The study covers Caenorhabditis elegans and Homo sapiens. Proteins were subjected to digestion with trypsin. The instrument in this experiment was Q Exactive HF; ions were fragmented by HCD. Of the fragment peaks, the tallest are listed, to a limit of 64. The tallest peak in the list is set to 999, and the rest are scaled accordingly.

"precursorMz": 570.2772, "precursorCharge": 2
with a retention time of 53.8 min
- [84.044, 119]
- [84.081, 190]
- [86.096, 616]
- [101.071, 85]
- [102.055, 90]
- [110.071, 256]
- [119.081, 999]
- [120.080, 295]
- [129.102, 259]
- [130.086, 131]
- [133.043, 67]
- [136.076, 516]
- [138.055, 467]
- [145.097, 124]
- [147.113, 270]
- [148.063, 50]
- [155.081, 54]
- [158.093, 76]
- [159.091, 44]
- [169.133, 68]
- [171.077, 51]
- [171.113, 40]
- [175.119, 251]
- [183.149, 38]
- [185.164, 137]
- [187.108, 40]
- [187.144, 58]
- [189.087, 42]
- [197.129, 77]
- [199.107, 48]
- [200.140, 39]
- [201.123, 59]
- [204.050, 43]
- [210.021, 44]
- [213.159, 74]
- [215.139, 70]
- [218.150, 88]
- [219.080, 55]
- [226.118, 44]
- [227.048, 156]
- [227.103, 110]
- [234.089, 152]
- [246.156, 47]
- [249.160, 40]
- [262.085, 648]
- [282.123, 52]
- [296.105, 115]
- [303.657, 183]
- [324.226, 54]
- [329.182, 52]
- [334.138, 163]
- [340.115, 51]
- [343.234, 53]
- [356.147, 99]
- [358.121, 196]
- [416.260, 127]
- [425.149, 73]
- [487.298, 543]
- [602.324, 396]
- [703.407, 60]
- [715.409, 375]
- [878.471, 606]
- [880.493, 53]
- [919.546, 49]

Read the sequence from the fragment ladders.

For the precursor at m/z 570.2772 in charge state 2+, the neutral mass is 1138.540 Da.

Series: y; read from: C-terminus; start: water plus a proton (19.018):
y1 175.119: +156.101 = R
y2 246.156: +71.037 = A
y4 416.260: +170.104 = maybe A + V, or G + L/I; order not shown
y5 487.298: +71.038 = A
y6 602.324: +115.026 = D
y7 715.409: +113.085 = L/I
y8 878.471: +163.062 = Y
From the end of the y ladder to the whole peptide (MH+): 261.08 = maybe C(+57.02) + T, or M(+15.99) + N; order not shown

b-ion series, N-terminus onward, starting at 1.007 (a proton):
b2 262.085: +261.078 = maybe C(+57.02) + T, or M(+15.99) + N; order not shown
b3 425.149: +163.064 = Y

Sequence with mass gaps: <261.078>YLDA<170.104>AR. Read L as L or I.

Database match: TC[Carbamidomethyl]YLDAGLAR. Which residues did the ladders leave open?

The gap of 261.078 is TC[Carbamidomethyl], calculated 261.078.
The gap of 170.104 is GL, calculated 170.106.
Whole peptide: calculated 1138.544 Da, measured 1138.540.

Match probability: 0.99
Fragment annotation:
| m/z | ion |
|---|---|
| 175.119 | y1 +R |
| 246.156 | y2 +A |
| 416.260 | y4 +GL |
| 487.298 | y5 +A |
| 602.324 | y6 +D |
| 715.409 | y7 +L |
| 878.471 | y8 +Y |
| 262.085 | b2 +TC[Carbamidomethyl] |
| 425.149 | b3 +Y |
| 158.093 | y1-NH3 |
| 234.089 | a2 |
| 171.113 | int(GL) |
| 86.096 | imm L/I |
| 133.043 | imm C(cam) |
| 136.076 | imm Y |